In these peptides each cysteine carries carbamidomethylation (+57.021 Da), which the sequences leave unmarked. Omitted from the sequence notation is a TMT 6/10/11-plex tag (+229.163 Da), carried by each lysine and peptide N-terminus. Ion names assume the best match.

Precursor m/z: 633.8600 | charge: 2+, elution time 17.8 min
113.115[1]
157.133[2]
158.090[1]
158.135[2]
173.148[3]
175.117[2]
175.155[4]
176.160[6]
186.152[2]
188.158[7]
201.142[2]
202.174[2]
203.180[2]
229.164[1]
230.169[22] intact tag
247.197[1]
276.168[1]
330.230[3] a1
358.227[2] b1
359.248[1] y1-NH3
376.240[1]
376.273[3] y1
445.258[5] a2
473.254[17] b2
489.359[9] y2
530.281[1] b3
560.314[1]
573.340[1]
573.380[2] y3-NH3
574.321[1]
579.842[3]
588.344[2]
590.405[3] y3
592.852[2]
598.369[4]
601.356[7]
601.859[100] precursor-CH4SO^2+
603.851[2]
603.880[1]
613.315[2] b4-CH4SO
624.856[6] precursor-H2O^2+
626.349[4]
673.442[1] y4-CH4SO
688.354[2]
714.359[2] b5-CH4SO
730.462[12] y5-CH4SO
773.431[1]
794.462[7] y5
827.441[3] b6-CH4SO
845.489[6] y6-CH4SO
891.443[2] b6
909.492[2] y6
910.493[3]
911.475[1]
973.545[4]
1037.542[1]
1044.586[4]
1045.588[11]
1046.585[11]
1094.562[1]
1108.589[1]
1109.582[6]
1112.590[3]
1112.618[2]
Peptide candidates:
1) QN[Deamidated]GM[Oxidation]TIK	99%
Molecular formula: C48[13C]8H97N11[15N]2O17S | Error: -0.1 ppm | Matched intensity: 64% | Protein: Large ribosomal subunit protein uL14c (rpl14, A0A0S2ICW7) | Stretches of unproven order: none

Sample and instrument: Sample conditions: organism: Haematococcus pluvialis; material: extracellular vesicles from culture medium; treatment: high light (350 µmol/m2/s) and sodium acetate (45 mM) stress; extract: exosome protein extraction kit, tryptic peptides; method: TMT labelling, HPLC fractionation, LC-MS/MS. Enzymatic digestion was performed using trypsin.